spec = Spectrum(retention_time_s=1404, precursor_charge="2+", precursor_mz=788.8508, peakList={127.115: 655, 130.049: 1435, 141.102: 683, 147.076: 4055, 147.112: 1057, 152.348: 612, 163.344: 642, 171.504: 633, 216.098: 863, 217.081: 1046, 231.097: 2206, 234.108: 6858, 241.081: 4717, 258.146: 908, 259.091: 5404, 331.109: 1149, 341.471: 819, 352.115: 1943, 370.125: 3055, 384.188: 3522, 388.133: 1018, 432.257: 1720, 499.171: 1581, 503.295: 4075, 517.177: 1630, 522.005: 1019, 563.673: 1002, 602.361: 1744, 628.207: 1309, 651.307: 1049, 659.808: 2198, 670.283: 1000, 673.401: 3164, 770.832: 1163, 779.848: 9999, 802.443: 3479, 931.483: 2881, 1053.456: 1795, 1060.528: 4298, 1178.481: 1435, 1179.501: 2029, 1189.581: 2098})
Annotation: {"y1": 147.112, "a2": 231.097, "b2-H2O": 241.081, "y2-H2O": 258.146, "b2": 259.091, "b3-H2O": 370.125, "b3": 388.133, "y3": 432.257, "b4-H2O": 499.171, "y4": 503.295, "b4": 517.177, "y5": 602.361, "b5-H2O": 628.207, "y11 2+": 659.808, "y6": 673.401, "prec-H2O 2+": 779.848, "y7": 802.443, "y8": 931.483, "y9": 1060.528, "y10": 1189.581}
Sequences that fit:
#1 EEEEEEEAVAREK (firm)
Molecular formula: C63H101N17O30
Share of listed intensity explained: 62%
Bonds covered: 10 of 12
Source protein: Chromogranin-A (Chga, P26339)
Residues the ladder does not order: R11-E12

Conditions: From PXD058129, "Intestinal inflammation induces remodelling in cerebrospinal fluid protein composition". The sample was prepared from Mus musculus. The sample: material: cerebrospinal fluid; extract: ENRICH-iST bead enrichment. The enzyme used for digestion was trypsin. The data come from Q Exactive.